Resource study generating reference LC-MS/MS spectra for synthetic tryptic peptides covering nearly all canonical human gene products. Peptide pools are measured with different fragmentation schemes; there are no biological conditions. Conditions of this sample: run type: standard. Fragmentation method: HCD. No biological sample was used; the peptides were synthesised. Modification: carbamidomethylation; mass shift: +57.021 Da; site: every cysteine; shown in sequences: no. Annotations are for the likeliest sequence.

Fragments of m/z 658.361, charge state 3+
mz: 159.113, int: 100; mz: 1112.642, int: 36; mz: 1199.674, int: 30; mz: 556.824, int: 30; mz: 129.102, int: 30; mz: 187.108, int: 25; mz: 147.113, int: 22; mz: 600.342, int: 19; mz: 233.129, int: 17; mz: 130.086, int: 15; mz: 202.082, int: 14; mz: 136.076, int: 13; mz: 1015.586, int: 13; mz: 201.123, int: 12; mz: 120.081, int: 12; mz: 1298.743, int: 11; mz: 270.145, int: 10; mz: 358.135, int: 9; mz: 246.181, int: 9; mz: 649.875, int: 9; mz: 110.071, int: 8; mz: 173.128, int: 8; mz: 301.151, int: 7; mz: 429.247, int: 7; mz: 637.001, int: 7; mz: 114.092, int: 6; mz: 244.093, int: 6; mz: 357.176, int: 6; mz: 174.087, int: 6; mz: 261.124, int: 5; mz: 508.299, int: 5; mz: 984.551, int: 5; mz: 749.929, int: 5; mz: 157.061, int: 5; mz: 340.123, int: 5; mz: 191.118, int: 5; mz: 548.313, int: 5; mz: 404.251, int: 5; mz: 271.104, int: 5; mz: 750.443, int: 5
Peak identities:
| m/z | ion |
|---|---|
| 147.11 | y1+ |
| 246.18 | y2+ |
| 1015.59 | y9+ |
| 508.30 | y9++ |
| 1112.64 | y10+ |
| 556.82 | y10++ |
| 1199.67 | y11+ |
| 600.34 | y11++ |
| 1298.74 | y12+ |
| 649.88 | y12++ |
| 749.93 | y14++ |
| 187.11 | b2+ |
| 301.15 | b3+ |
| 129.10 | y1-H2O+ |
| 130.09 | y1-NH3+ |
| 548.31 | y10-NH3++ |
| 159.11 | a2+ |
| 173.13 | internal SL-CO |
| 174.09 | internal NS-CO |
| 201.12 | internal SL |
| 202.08 | internal NS |
Match: SVNSSSLVSPPQRISSTVK
ID confidence: near certain, 99%
PTMs: none | Molecular formula: C83H145N25O30 | Share of listed intensity explained: 75% | Cleavages seen: 9 of 18 | Neutral mass: 1972.061 Da | Order not fixed by the main ion series: S1-V2, S6-L7, P11-T17